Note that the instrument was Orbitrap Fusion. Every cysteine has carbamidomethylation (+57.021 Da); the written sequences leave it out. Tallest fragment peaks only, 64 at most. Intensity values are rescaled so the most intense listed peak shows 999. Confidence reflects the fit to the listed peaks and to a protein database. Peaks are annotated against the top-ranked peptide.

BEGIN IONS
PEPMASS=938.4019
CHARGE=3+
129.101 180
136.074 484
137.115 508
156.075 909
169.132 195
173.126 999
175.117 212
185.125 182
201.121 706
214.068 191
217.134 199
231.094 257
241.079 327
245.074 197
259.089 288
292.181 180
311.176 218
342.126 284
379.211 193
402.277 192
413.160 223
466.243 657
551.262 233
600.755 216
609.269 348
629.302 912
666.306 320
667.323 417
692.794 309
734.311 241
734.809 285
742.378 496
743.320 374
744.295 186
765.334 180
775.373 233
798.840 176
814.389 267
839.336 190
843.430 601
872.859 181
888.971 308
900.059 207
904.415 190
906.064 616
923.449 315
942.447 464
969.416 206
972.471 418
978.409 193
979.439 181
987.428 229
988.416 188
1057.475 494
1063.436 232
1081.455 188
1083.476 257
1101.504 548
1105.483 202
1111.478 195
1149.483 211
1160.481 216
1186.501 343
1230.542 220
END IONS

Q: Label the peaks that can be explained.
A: 156.075 y1 +H | 292.181 y2 +K(+8.01) | 379.211 y3 +S | 466.243 y4 +S | 629.302 y5 +Y | 742.378 y6 +L | 843.430 y7 +T | 972.471 y8 +E | 1101.504 y9 +E | 551.262 y9²⁺ | 1230.542 y10 +E | 666.306 y11²⁺ +T | 201.121 b2 +SL | 667.323 b6 | 814.389 b7 +F | 942.447 b8 +Q | 1057.475 b9 +D | 1186.501 b10 +E | 1083.476 y9-H2O | 765.334 y13-H3PO4²⁺ | 692.794 b12-H3PO4²⁺ | 743.320 b13-H3PO4²⁺ | 987.428 b17-H3PO4²⁺ | 173.126 a2 | 231.094 TE internal | 241.079 EE-H2O internal | 245.074 DE internal | 259.089 EE internal | 311.176 SSK(+8.01) internal | 136.074 immonium Y

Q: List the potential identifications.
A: SLLSHEFQDET(+79.97)DTEEETLYSSK(+8.01)H (95%)